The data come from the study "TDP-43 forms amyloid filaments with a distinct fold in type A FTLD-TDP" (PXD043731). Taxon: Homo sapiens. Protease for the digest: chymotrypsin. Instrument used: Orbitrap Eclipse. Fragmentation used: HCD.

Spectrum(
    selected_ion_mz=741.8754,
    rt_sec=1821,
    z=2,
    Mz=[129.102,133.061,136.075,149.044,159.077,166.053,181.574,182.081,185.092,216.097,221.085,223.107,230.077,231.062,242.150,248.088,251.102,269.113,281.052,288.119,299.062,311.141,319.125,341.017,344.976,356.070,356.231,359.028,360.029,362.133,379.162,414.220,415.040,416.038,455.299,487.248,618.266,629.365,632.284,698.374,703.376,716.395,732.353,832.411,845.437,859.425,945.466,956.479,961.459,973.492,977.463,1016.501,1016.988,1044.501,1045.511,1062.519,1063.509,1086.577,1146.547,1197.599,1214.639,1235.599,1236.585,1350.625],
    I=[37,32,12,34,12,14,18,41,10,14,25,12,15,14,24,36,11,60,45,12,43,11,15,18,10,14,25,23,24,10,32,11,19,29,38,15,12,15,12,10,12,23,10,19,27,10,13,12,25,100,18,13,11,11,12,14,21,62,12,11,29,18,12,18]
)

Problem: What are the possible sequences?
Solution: KQVVSSSEQLQSY
Estimated probability: 99%
Runners-up: none

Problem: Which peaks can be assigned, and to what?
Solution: b9 973.492; b10 1086.577; y2 269.113; y1 182.081; b4 455.299; y3-H2O 379.162; b11 1214.639; b8 845.437; b3 356.231; b7 716.395; b9++ 487.248; b6 629.365; b9-NH3 956.479; imm(Y) 136.075; b11-NH3 1197.599; y2-H2O 251.102; b8-H2O++ 414.220; b7-H2O 698.374

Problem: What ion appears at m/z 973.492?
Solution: At m/z 973.492 the ion is b9, which denotes the first 9 residues (KQVVSSSEQ), charge 1+.